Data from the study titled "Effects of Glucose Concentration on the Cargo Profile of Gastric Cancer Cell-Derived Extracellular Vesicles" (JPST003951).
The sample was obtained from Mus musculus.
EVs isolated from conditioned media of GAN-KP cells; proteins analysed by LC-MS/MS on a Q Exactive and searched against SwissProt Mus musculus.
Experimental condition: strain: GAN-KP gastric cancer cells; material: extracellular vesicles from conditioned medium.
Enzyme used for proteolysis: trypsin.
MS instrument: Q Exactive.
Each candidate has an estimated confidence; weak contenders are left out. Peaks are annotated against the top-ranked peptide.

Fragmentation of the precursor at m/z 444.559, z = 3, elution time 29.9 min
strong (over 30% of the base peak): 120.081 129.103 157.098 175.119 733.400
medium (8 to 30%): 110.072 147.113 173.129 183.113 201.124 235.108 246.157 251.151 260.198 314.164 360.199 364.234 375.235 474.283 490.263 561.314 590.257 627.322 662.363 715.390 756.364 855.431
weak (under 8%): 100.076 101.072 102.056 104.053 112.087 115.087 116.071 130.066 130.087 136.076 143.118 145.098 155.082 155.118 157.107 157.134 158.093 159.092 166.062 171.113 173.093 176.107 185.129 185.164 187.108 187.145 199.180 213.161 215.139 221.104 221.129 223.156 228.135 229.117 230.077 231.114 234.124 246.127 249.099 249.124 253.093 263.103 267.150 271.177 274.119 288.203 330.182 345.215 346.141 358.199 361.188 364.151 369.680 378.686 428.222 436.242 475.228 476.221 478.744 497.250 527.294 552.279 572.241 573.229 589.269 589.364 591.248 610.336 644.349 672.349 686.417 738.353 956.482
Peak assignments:
imm. E: 102.06
imm. H: 110.07
imm. R-NH3: 112.09
imm. F: 120.08
y1-H2O: 157.11
y1-NH3: 158.09
y1: 175.12
a2: 201.12
b2: 229.12
y2-NH3: 271.18
y2: 288.20
y5++: 314.16
int. DFT-H2O: 346.14
int. DFT: 364.15
y6-H2O++: 369.68
y3: 375.24
y6++: 378.69
y7++: 428.22
y8++: 478.74
y4: 490.26
y9++: 552.28
y5: 627.32
y6-H2O: 738.35
y6: 756.36
y7: 855.43
y8: 956.48
Candidate sequences:
  LDFTVEHDSLR | secure
Modifications: none
Cleavages seen: 9 of 10
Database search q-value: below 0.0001
Source protein: BOS complex subunit NOMO1 (Nomo1, Q6GQT9)
Organism: Mus musculus
Residues the ladder does not order: L1-D2